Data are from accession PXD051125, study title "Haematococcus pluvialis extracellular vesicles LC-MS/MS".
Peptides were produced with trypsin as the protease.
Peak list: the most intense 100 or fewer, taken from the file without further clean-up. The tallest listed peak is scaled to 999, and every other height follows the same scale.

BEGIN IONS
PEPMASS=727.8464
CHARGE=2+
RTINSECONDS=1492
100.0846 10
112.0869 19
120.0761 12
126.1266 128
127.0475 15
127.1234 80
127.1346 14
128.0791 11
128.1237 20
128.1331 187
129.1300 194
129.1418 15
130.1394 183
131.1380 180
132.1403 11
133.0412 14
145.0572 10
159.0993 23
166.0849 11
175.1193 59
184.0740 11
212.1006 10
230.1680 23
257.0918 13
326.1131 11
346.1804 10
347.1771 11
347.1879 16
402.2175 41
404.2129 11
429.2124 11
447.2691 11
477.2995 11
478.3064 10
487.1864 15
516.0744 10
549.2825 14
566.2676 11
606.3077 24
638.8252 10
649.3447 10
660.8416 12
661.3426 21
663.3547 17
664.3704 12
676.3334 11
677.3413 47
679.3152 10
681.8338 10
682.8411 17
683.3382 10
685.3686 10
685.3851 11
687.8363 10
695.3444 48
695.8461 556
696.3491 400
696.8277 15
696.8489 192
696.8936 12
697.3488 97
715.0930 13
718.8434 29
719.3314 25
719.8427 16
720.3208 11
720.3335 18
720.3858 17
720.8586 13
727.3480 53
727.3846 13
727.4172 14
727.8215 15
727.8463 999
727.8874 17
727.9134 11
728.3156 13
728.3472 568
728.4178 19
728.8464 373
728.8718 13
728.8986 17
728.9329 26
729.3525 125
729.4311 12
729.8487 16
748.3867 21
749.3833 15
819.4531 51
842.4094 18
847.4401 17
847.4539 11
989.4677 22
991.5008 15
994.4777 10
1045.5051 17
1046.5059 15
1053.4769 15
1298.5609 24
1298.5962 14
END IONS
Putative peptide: (tmt)-GDFGAAVM(ox)DGNR 99%
Modifications: a TMT 6/10/11-plex tag on the N-terminus and oxidation on M8
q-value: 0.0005
Measured neutral mass: 1453.678 Da
Identified fragments:
immonium R-NH3 112.0869
tag reporter 126.1266
tag reporter 127.1234
tag reporter 127.1346
tag reporter 128.1237
tag reporter 128.1331
tag reporter 129.1300
tag reporter 129.1418
tag reporter 130.1394
tag reporter 131.1380
tag reporter 13C 132.1403
y1 175.1193
whole tag 230.1680
y3 346.1804
b2 402.2175
b3 549.2825
b4 606.3077
a5 649.3447
b5 677.3413
parent-CH4SO(2+) 695.8461
parent-CH4SO(2+) 13C 696.3491
parent-CH4SO(2+) 13C2 696.8489
parent-CH4SO(2+) 13C3 697.3488
parent-H2O(2+) 718.8434
parent-NH3(2+) 719.3314
a6 720.3858
parent(2+) 727.8463
b6 748.3867
b6 13C 749.3833
a7 819.4531
y9-CH4SO 842.4094
b7 847.4539
b8 994.4777
y10 1053.4769